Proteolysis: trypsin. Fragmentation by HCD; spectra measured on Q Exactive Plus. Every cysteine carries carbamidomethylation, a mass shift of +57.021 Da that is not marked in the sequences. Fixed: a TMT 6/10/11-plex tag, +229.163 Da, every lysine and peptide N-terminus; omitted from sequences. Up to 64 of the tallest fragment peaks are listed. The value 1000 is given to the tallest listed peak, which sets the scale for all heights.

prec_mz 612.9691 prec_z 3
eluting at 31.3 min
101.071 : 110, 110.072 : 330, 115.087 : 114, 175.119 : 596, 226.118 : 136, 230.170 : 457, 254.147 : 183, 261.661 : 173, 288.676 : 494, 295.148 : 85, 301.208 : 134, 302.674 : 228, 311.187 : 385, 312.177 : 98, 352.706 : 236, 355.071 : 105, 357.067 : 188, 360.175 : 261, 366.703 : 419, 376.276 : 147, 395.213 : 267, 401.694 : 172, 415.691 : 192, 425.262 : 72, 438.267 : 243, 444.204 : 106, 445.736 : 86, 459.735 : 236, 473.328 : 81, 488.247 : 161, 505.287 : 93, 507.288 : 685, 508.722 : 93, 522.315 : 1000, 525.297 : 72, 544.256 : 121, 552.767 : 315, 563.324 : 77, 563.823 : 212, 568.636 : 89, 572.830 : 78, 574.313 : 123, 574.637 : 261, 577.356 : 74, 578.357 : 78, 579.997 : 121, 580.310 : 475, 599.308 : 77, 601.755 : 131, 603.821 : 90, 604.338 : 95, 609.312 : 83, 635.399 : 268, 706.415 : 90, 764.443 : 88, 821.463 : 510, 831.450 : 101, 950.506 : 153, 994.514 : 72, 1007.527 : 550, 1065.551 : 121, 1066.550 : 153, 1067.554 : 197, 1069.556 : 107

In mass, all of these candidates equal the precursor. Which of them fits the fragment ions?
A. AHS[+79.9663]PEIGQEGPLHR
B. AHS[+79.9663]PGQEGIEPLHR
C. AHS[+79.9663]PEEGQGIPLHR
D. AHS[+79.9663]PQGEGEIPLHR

D; AHS[+79.9663]PQGEGEIPLHR. Looking at matched b and y ions, we get 7 for A, 12 for B, 9 for C and 16 for D.

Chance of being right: 99%
Peak identities:
- 101.071: imm Q
- 110.072: imm H
- 175.119: y1
- 226.118: int. PQ
- 230.170: intact tag
- 254.147: b3-H3PO4²⁺
- 261.661: y4²⁺
- 301.208: b1
- 302.674: b4-H3PO4²⁺
- 312.177: y2
- 366.703: b5-H3PO4²⁺
- 395.213: b6-H3PO4²⁺
- 415.691: b5²⁺
- 425.262: y3
- 438.267: b2
- 444.204: b6²⁺
- 459.735: b7-H3PO4²⁺
- 488.247: b8-H3PO4²⁺
- 505.287: y4-NH3
- 507.288: b3-H3PO4
- 508.722: b7²⁺
- 522.315: y4
- 552.767: b9-H3PO4²⁺
- 580.310: parent-H3PO4³⁺
- 601.755: b9²⁺
- 604.338: b4-H3PO4
- 609.312: b10-H3PO4²⁺
- 635.399: y5
- 764.443: y6
- 821.463: y7
- 950.506: y8
- 1007.527: y9